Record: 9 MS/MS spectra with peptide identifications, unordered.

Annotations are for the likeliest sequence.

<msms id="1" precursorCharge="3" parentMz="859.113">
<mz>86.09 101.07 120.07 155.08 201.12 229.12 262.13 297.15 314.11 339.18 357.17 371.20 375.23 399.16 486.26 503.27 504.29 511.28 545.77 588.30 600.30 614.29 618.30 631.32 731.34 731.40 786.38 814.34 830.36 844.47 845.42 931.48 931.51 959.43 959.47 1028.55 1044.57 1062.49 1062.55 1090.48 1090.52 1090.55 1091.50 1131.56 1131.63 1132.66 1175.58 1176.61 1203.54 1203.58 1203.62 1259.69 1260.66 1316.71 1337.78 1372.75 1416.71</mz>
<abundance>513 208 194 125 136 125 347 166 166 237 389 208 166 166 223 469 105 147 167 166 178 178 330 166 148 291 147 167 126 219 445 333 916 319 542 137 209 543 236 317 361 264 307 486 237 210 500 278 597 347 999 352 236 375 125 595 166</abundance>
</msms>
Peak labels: 375.23 = y3 +LDK, 503.27 = y4 +Q, 618.30 = y5 +D, 731.40 = y6 +L, 844.47 = y7 +L, 931.51 = y8 +S, 1044.57 = y9 +I, 1131.63 = y10 +S, 1259.69 = y11 +Q, 1372.75 = y12 +I, 631.32 = b5, 845.42 = b7 +VD, 959.47 = b8 +N, 1090.52 = b9 +M, 545.77 = b9^2, 1203.58 = b10 +I, 486.26 = y4-NH3, 600.30 = y5-H2O, 1028.55 = b18-NH3^2, 931.48 = a8, 201.12 = internal SI, 86.09 = Imm-L/I, 101.07 = Imm-Q
Possible identities:
1. FNVNRVDNMIIQSISLLDQLDK	very high
Neutral mass: 2574.317 Da
Residues whose order the peaks leave open: F1-R5, V6-D7, L20-K22

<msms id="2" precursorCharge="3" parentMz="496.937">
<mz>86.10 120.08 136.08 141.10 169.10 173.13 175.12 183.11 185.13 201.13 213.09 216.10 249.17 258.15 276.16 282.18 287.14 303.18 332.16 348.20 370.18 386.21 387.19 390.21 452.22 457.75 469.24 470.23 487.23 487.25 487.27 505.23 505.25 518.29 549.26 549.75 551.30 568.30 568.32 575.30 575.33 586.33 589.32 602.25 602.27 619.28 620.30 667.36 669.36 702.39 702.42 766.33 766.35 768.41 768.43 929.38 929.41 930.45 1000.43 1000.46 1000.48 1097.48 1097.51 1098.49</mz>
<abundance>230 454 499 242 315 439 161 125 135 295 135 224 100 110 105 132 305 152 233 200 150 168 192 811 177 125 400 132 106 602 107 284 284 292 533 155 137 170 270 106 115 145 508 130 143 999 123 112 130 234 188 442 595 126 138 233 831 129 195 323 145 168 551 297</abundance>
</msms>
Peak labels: 276.16 = y2 +EK, 518.29 = y4 +LE, 589.32 = y5 +A, 457.75 = y8^2 +PDL, 185.13 = b2 +LA, 348.20 = b3 +Y, 387.19 = y3-H2O, 136.08 = Imm-Y
Possible identities:
1. LAYINPDLALEEK	high
Neutral mass: 1487.789 Da
Residues whose order the peaks leave open: L1-A2, I4-N5, P6-L8, L10-E11, E12-K13

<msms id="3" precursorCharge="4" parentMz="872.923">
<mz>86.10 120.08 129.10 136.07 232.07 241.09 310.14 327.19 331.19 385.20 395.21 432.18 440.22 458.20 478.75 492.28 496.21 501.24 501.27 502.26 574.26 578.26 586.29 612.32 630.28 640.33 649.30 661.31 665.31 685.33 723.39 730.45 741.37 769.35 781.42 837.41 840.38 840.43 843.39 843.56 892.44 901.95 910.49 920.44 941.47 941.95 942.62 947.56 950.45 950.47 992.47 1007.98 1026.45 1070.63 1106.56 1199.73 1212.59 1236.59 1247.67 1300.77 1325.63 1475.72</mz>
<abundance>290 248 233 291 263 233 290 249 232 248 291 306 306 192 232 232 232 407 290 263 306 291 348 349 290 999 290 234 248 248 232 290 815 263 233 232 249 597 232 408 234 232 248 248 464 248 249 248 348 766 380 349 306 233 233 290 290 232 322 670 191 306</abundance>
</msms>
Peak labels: 612.32 = y5, 910.49 = y8 +GQL, 901.95 = y16^2, 950.47 = y17^2 +P, 1007.98 = y18^2 +D, 840.43 = b8, 941.47 = b9 +T, 1212.59 = b12 +VDG, 941.95 = y17-NH3^2, 120.08 = Imm-F, 136.07 = Imm-Y
Possible identities:
1. VPSSC[Carbamidomethyl]PIVTVDGYVDPSGGDRFC[Carbamidomethyl]LGQLSNVHR	high
Neutral mass: 3487.663 Da
Residues whose order the peaks leave open: V1-V8, V10-G12, Y13-V14, S17-L24, G25-L27, S28-R32

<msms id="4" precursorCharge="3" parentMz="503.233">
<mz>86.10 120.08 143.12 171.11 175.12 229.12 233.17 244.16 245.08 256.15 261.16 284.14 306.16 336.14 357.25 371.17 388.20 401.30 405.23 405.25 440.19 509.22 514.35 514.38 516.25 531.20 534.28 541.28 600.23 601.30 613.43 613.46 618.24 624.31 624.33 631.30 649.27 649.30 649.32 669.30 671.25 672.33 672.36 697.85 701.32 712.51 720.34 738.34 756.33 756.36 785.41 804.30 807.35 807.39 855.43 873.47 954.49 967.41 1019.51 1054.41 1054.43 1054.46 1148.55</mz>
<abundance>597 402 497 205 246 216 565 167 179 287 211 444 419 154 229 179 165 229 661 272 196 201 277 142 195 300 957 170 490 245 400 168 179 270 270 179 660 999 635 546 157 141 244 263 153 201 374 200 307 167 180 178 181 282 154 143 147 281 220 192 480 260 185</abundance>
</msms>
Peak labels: 175.12 = y1 +R, 306.16 = y2 +M, 405.23 = y3 +V, 534.28 = y4 +E, 649.30 = y5 +D, 720.34 = y6 +A, 807.39 = y7 +S, 967.41 = y8 +C[Carbamidomethyl], 1054.43 = y9 +S, 669.30 = y11^2 +PW, 171.11 = b2 +GL, 541.28 = b5 +PWS, 701.32 = b6 +C[Carbamidomethyl], 388.20 = y3-NH3, 631.30 = y5-H2O, 143.12 = a2, 371.17 = internal PWS, 531.20 = internal PWSC[Carbamidomethyl], 86.10 = Imm-L/I
Possible identities:
1. GLPWSC[Carbamidomethyl]SADEVMR	high
Neutral mass: 1506.677 Da
Residues whose order the peaks leave open: G1-L2, P3-W4

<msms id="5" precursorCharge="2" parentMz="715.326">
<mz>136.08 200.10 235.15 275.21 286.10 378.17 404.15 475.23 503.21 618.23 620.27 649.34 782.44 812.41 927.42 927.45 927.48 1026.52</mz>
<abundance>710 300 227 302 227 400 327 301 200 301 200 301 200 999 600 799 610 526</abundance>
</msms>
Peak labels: 649.34 = y6, 812.41 = y7 +Y, 927.45 = y8 +D, 1026.52 = y9 +V, 404.15 = b3 +[Gln->pyro-Glu]-QEY, 503.21 = b4 +V, 618.23 = b5 +D, 136.08 = Imm-Y
Possible identities:
1. [Gln->pyro-Glu]-QEYVDYSESAKK	high
Neutral mass: 1428.637 Da
Residues whose order the peaks leave open: Q1-Y3, S7-K12

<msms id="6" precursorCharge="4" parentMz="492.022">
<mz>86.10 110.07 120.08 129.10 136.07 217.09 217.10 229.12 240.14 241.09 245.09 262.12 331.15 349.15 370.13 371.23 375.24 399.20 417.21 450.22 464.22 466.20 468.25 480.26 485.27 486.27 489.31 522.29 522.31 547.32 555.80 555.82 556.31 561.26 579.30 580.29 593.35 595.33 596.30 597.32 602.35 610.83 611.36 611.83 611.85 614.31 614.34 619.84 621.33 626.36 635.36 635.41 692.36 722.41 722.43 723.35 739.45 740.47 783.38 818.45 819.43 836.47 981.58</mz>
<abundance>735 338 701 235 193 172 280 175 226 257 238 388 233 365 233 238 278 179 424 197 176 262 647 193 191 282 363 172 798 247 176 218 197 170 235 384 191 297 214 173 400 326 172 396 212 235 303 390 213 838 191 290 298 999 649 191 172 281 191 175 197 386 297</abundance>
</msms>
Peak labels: 489.31 = y4, 626.36 = y5 +H, 739.45 = y6 +L, 981.58 = y8 +EL, 555.82 = y9^2 +E, 619.84 = y10^2 +Q, 371.23 = b3 +EKI, 614.31 = b5 +DQ, 129.10 = y1-H2O, 722.41 = y6-NH3, 610.83 = y10-H2O^2, 240.14 = b2-H2O, 468.25 = b4-H2O, 596.30 = b5-H2O, 485.27 = internal EELL, 86.10 = Imm-L/I, 110.07 = Imm-H
Possible identities:
1. EKIDQLQEELLHTQLK	high
Neutral mass: 1964.059 Da
Residues whose order the peaks leave open: E1-I3, D4-Q5, E9-L10, T13-K16

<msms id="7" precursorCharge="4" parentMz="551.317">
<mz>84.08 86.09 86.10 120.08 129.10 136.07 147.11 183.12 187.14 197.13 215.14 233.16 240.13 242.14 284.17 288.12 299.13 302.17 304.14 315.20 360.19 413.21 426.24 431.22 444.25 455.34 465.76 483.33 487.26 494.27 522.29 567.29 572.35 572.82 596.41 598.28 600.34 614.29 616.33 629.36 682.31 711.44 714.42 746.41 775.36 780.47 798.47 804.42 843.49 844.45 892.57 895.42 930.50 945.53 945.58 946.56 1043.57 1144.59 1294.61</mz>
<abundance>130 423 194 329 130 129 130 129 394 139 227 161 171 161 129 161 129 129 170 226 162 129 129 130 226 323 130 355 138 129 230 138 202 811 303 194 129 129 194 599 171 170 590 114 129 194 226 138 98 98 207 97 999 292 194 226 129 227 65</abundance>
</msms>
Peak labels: 147.11 = y1 +K, 315.20 = y3 +PA, 444.25 = y4 +E, 714.42 = y7 +AAK, 930.50 = y9 +SE, 1043.57 = y10 +I, 522.29 = y10^2, 572.82 = y11^2 +T, 629.36 = y12^2 +I, 746.41 = y14^2 +SF, 483.33 = b5, 596.41 = b6 +L, 711.44 = b7 +D, 798.47 = b8 +S, 945.53 = b9 +F, 129.10 = y1-H2O, 426.24 = y4-H2O, 233.16 = b5-H2O^2, 780.47 = b8-H2O, 187.14 = internal IT-CO, 197.13 = internal IT-H2O, 215.14 = internal IT, 84.08 = Imm-K-NH3, 86.09 = Imm-L/I, 120.08 = Imm-F
Possible identities:
1. KLGALLDSFITISEAAKEPAK	very high
Neutral mass: 2201.239 Da
Residues whose order the peaks leave open: K1-L5, S13-E14, A15-K17, P19-A20

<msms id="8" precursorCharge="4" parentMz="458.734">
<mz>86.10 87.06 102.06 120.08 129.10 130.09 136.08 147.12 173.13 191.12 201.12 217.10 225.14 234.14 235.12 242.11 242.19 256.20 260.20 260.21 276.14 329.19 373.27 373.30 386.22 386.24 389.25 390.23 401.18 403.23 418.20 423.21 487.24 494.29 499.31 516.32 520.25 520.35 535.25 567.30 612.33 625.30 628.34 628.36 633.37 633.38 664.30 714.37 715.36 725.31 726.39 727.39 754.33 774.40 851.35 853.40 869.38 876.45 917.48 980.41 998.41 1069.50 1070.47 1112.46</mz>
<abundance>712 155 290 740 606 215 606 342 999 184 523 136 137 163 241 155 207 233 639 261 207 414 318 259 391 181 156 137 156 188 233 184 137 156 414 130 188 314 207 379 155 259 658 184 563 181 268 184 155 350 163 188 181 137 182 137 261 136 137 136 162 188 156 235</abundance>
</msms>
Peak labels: 147.12 = y1 +K, 260.20 = y2 +L, 373.27 = y3 +I, 520.35 = y4 +F, 201.12 = b2 +SI, 1069.50 = b9, 535.25 = b9^2, 129.10 = y1-H2O, 242.19 = y2-H2O, 173.13 = a2, 520.25 = internal KFED, 87.06 = Imm-N, 102.06 = Imm-E, 120.08 = Imm-F, 136.08 = Imm-Y
Possible identities:
1. SIYGEKFEDENFILK	high
Neutral mass: 1830.907 Da
Residues whose order the peaks leave open: S1-I2, Y3-D9, E10-N11

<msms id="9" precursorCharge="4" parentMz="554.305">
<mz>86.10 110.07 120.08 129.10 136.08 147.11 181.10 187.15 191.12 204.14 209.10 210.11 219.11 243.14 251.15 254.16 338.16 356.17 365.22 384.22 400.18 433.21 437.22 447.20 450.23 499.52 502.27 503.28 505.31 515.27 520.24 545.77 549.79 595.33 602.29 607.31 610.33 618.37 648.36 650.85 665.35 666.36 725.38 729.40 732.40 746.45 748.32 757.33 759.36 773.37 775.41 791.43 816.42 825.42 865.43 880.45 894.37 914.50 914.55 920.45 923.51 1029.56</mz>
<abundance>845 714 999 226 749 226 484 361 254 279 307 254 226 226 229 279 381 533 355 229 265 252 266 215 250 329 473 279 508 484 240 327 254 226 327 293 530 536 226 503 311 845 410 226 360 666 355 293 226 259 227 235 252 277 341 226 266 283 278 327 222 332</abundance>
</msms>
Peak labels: 147.11 = y1 +K, 204.14 = y2 +G, 505.31 = y5 +TTV, 618.37 = y6 +L, 746.45 = y7 +Q, 914.55 = y9 +PA, 595.33 = y11^2 +FQ, 816.42 = y15^2, 923.51 = y17^2 +TL, 648.36 = y18^3 +P, 650.85 = b12^2, 129.10 = y1-H2O, 729.40 = y7-NH3, 365.22 = y7-NH3^2, 914.50 = y17-H2O^2, 254.16 = b3-H2O, 549.79 = prec-H2O^4, 86.10 = Imm-L/I, 110.07 = Imm-H, 120.08 = Imm-F
Possible identities:
1. ASLPTLGFTHFQPAQLTTVGK	very high
Neutral mass: 2213.191 Da
Residues whose order the peaks leave open: A1-L3, T5-L6, G7-H10, F11-Q12, P13-A14, T17-V19

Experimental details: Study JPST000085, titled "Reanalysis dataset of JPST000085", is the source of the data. The sample was prepared from Homo sapiens. Deep single-shot proteome profiling of a human induced pluripotent stem cell line using a two-meter monolithic silica C18 capillary column without prefractionation. There are no experimental groups; runs appear to be repeated analyses of three samples. The protein sample was treated with trypsin for digestion. MS/MS acquired on TripleTOF 5600.